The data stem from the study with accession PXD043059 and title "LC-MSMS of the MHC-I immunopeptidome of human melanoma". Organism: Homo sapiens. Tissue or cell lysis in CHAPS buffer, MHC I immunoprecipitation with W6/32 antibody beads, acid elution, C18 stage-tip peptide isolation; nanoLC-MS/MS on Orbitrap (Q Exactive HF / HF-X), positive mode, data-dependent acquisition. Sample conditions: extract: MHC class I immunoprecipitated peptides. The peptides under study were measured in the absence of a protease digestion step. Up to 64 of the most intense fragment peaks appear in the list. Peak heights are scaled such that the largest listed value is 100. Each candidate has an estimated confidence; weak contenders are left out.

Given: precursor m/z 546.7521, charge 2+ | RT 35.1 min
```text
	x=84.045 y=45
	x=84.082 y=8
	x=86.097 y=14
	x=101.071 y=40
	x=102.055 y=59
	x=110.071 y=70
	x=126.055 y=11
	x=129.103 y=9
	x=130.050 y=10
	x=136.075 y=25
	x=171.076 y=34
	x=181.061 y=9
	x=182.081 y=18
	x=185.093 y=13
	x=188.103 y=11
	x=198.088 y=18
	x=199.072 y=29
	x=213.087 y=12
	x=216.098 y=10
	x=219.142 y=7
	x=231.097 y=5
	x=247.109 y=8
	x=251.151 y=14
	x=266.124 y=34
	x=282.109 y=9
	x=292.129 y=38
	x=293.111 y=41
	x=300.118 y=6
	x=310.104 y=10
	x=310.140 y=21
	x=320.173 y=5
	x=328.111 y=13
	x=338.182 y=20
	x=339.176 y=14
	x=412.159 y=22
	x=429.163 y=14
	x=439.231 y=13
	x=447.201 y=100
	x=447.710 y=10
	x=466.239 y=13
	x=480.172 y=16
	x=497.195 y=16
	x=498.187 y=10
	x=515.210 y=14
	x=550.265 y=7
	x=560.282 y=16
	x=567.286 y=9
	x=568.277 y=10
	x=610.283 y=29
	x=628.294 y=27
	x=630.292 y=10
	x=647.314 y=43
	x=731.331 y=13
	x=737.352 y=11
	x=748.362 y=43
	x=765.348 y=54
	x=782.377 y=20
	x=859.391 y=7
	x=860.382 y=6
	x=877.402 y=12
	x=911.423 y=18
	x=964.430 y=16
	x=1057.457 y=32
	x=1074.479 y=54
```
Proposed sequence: QSETSIHQY
Chance of being right: 99%
Mods: none
Theoretical neutral mass: 1091.4884 Da
Error: +1.2 ppm
Bonds covered: 8 of 8
Neutral mass: 1091.490 Da
Order not fixed by the main ion series: none
Peak labels: 84.045 immonium E-H2O; 86.097 immonium L/I; 101.071 a1; 102.055 immonium E; 110.071 immonium H; 136.075 immonium Y; 182.081 y1; 188.103 a2; 198.088 b2-H2O; 199.072 b2-NH3; 213.087 int. ET-H2O; 216.098 b2; 231.097 int. ET; 251.151 int. IH; 266.124 int. HQ; 292.129 y2-H2O; 293.111 y2-NH3; 310.140 y2; 320.173 int. SIH-H2O; 328.111 b3-NH3; 338.182 int. SIH; 429.163 b4-NH3; 439.231 int. TSIH; 447.201 y3; 466.239 int. SIHQ; 515.210 b5-H2O; 560.282 y4; 628.294 b6-H2O; 630.292 y5-NH3; 647.314 y5; 731.331 y6-NH3; 748.362 y6; 765.348 b7-H2O; 859.391 y7-H2O; 860.382 y7-NH3; 877.402 y7; 911.423 b8; 964.430 y8